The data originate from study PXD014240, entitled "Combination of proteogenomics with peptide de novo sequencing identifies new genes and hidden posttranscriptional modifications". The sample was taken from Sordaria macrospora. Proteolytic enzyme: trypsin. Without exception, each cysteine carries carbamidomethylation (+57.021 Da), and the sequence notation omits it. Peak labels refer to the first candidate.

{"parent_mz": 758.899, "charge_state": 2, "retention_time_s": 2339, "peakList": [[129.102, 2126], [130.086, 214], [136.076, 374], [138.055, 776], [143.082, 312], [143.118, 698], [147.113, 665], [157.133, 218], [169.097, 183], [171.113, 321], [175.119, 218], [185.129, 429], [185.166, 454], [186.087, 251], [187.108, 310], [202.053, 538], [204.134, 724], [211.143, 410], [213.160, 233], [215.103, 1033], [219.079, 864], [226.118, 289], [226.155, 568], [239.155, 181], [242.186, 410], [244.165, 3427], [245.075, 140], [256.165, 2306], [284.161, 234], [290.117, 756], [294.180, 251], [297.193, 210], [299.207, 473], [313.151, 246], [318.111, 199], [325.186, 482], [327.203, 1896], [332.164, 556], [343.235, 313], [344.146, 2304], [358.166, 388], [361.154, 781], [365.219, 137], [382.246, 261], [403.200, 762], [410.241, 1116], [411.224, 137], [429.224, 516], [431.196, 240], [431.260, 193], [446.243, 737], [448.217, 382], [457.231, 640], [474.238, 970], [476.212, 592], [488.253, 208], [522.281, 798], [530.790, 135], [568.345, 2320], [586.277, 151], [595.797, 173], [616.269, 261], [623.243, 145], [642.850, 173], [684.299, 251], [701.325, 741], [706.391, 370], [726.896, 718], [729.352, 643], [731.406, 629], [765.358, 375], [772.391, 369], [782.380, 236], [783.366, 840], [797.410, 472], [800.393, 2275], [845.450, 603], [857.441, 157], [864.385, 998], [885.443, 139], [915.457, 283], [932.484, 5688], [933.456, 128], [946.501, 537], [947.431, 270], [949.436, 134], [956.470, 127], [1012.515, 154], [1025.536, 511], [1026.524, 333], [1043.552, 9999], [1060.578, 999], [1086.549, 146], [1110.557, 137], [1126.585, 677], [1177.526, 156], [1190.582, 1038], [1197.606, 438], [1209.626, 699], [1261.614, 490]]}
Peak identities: [(147.113, "y1"), (244.165, "y2"), (343.235, "y3"), (568.345, "y6"), (731.406, "y7"), (845.450, "y8"), (946.501, "y9"), (1043.552, "y10"), (522.281, "y10^2+"), (1190.582, "y11"), (595.797, "y11^2+"), (1261.614, "y12"), (143.082, "b2"), (256.165, "b3"), (327.203, "b4"), (474.238, "b5"), (949.436, "b9"), (129.102, "y1-H2O"), (130.086, "y1-NH3"), (226.155, "y2-H2O"), (1025.536, "y10-H2O"), (1026.524, "y10-NH3"), (1126.585, "y11-CH4SO"), (410.241, "b5-CH4SO"), (885.443, "b9-CH4SO"), (1110.557, "b12-CH4SO"), (1209.626, "b13-CH4SO"), (299.207, "a4"), (446.243, "a5"), (726.896, "p-CH4SO^2+"), (226.118, "internal PGA"), (313.151, "internal PTN"), (325.186, "internal PGAV"), (332.164, "internal LAM[Oxidation]"), (403.200, "internal ALAM[Oxidation]"), (476.212, "internal PTNY"), (136.076, "immonium Y")]
Candidates, best first: {"AALAM[Oxidation]PTNYPGAVPK": 0.99}
Chemical formula: C68H109N17O20S
Backbone bonds with an ion: 11 of 14
Species: Sordaria macrospora
Measured neutral mass: 1515.783 Da
Residues whose order the peaks leave open: P10-A12
Likely co-fragmented peptide: VDELKPEFQNIGK (2+), giving y2 204.134, b2 215.103, b3 344.146, y4 431.260, b4 457.231, y6 706.391, y8 932.484, y9 1060.578, b9 1086.549